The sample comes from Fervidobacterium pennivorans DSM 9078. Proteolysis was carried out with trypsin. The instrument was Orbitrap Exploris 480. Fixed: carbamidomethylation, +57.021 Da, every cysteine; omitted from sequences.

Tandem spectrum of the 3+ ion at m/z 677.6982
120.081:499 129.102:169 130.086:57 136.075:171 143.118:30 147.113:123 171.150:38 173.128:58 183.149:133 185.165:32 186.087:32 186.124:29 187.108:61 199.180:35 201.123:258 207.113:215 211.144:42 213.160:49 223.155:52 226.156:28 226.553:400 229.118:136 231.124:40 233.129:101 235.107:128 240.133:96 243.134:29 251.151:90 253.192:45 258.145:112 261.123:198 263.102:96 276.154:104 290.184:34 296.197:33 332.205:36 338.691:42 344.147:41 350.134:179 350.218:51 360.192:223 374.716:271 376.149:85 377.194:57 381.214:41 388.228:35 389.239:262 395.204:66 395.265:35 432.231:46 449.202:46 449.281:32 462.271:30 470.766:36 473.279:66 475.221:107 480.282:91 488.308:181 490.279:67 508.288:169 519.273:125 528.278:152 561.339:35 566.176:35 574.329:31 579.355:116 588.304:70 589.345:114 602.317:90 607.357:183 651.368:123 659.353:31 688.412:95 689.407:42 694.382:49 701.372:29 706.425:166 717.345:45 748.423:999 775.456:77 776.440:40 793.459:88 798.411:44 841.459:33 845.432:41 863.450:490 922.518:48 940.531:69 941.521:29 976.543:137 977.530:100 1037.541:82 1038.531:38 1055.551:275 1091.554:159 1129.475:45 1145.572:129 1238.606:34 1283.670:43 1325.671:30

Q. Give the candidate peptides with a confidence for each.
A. EKHIVVSFDIDPYVLEK
Reliability: confident, 99%

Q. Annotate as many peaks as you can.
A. y6 = 748.423, imm F = 120.081, y7 = 863.450, b9 = 1055.551, y6^2 = 374.716, y3 = 389.239, internal DI-CO = 201.123, internal PYV = 360.192, internal SF-CO = 207.113, internal PY = 261.123, b5 = 607.357, y4 = 488.308, internal SFD = 350.134, imm Y = 136.075, b4 = 508.288, y1-H2O = 129.102, b6 = 706.425, y9 = 1091.554, b9^2 = 528.278, y8 = 976.543, internal DI = 229.118, internal SF = 235.107, b9-H2O^2 = 519.273, y1 = 147.113, y5 = 651.368, b5-H2O = 589.345, b2 = 258.145, internal DPYV = 475.221, y2 = 276.154, internal PY-CO = 233.129, internal FD = 263.102, b2-H2O = 240.133, b6-H2O = 688.412, internal HI = 251.151, internal PYVLE = 602.317, b7 = 793.459, internal DPY = 376.149, b9-H2O = 1037.541, b8 = 940.531, b4-H2O = 490.279, internal PYVL = 473.279, b3 = 395.204, internal VS = 187.108, b3-H2O = 377.194, y1-NH3 = 130.086, internal HI-CO = 223.155, internal HIV = 350.218, internal IV = 213.160, b8-H2O = 922.518, y7^2 = 432.231, internal VSFD = 449.202, b11 = 1283.670, y7-H2O = 845.432, internal DID = 344.147, b9-NH3 = 1038.531, b8^2 = 470.766, b7-H2O^2 = 388.228, internal IV-CO = 185.165, y11 = 1325.671, internal LE = 243.134

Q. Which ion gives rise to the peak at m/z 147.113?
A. The ion observed at m/z 147.113 is y1. It represents the last residue (K), charge 1+.

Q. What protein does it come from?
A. 2-oxoacid:ferredoxin oxidoreductase, alpha subunit (Ferpe_0349, H9UAE7), residues 206 to 222.

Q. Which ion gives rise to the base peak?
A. It is y6 at m/z 748.423: the last 6 residues (PYVLEK), charge 1+.